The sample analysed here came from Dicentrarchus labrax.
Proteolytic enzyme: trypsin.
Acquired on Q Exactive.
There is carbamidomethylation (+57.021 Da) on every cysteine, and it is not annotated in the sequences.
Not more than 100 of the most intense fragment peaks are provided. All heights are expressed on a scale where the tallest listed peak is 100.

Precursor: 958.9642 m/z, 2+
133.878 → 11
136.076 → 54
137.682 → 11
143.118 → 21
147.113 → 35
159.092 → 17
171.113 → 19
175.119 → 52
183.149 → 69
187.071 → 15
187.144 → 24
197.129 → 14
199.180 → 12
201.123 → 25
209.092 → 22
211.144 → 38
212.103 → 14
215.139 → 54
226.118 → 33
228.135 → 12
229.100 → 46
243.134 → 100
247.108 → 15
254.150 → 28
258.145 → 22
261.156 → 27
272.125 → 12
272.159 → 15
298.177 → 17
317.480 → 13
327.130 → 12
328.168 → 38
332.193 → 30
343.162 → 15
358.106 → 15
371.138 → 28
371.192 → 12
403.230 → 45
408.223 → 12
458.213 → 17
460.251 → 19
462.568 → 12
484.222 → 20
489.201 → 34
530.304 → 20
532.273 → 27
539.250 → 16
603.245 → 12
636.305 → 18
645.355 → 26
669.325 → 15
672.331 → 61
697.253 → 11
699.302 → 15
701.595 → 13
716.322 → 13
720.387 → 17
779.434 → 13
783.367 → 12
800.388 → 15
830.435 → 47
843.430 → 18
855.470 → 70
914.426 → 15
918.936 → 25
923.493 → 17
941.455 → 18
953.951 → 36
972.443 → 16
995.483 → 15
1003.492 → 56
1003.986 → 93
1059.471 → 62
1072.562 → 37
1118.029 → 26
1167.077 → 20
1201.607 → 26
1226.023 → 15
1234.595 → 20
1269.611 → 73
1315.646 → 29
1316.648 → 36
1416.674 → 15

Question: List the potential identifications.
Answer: {"LEMDLNELEGQIEAANK": "confident, 99%"}

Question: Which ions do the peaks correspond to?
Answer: y1 (147.113); y2 (261.156); y3 (332.193); y4 (403.230); y5 (532.273); y6 (645.355); y8 (830.435); y10 (1072.562); y11 (1201.607); y12 (1315.646); b2 (243.134); b4 (489.201); b6 (716.322); b6-17 (699.302); a2 (215.139); EAA internal (272.125); DLN internal (343.162); QIE internal (371.192); y12 M+1 (1316.648)